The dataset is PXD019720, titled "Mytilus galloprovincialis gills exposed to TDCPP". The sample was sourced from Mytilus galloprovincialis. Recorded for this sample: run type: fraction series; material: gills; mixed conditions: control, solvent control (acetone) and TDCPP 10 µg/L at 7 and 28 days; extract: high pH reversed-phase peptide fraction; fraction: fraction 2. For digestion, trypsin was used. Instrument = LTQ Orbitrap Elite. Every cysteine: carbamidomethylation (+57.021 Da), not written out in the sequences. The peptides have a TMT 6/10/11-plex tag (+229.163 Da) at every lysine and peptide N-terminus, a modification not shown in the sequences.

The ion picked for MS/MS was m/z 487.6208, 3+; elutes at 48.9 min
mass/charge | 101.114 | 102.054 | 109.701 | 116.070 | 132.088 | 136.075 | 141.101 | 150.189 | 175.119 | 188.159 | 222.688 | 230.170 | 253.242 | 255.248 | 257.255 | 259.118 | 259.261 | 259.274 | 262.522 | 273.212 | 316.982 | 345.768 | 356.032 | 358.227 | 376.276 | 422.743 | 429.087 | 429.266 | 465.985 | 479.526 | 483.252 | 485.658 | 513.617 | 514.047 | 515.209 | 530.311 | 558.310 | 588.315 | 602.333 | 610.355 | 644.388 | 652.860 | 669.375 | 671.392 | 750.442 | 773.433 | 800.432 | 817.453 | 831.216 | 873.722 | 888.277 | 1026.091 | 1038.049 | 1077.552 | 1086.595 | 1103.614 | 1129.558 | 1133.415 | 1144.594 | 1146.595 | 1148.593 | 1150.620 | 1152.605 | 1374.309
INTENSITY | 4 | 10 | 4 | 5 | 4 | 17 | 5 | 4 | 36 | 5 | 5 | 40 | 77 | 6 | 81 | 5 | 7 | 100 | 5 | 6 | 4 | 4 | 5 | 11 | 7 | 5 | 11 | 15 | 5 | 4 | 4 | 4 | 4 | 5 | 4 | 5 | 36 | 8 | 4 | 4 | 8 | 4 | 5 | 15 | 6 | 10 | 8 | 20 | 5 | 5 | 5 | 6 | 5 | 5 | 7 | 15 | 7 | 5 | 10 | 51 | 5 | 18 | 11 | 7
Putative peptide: QAELEKER (very strong)
Mods: only the fixed ones
Error: +0.4 ppm
Bonds covered: 6 of 7
Protein: Glucosidase 2 subunit beta (MGAL_10B008376, A0A8B6BHJ8)
Position in protein: 168-175
Protein's organism: Mytilus galloprovincialis
Observed mass: 1459.841 Da
Identified fragments:
102.054	imm E
175.119	y1
230.170	cleaved tag
358.227	b1
429.266	b2
530.311	a3
558.310	b3
644.388	y3-NH3
671.392	b4
773.433	y4-NH3
800.432	b5
1086.595	y7-NH3
1103.614	y7